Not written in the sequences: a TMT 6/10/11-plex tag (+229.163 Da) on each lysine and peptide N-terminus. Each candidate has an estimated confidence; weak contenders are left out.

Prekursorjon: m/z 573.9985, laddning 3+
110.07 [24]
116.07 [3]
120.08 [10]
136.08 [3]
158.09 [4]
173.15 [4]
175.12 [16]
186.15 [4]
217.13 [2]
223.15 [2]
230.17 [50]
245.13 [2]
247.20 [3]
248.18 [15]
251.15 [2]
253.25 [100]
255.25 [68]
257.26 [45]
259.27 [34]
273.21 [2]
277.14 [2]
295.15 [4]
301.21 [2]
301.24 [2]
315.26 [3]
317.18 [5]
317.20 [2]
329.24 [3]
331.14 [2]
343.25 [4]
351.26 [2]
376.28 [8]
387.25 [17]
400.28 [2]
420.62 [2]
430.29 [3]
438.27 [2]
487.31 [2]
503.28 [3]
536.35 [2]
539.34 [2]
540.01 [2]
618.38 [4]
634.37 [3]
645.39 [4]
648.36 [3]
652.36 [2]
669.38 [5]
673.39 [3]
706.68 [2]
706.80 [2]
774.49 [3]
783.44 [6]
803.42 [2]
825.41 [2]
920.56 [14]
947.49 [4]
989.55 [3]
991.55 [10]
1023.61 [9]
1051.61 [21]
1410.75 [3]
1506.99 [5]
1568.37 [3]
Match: AKDFMPFLHR (secure)
Formula: C75[13C]8H128N18[15N]2O17S; Mass error: +2.4 ppm; Matched intensity: 32%; Order taken from the database: K2-D3, P6-F7, L8-H9
Peak annotations: 230.17 -> whole tag; 110.07 -> immonium H; 1051.61 -> b5; 387.25 -> b3²⁺; 175.12 -> y1; 920.56 -> b4; 120.08 -> immonium F; 1023.61 -> a5; 669.38 -> y5; 295.15 -> y2-NH3; 158.09 -> y1-NH3; 947.49 -> y7; 648.36 -> b7²⁺; 273.21 -> a1; 301.21 -> b1; 652.36 -> y5-NH3

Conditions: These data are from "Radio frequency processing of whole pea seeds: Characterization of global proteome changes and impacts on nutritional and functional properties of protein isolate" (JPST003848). Sample: Lathyrus oleraceus subsp. oleraceus. Conditions of this sample: material: seed protein isolate. The protein sample was treated with trypsin for digestion. The data come from Q Exactive.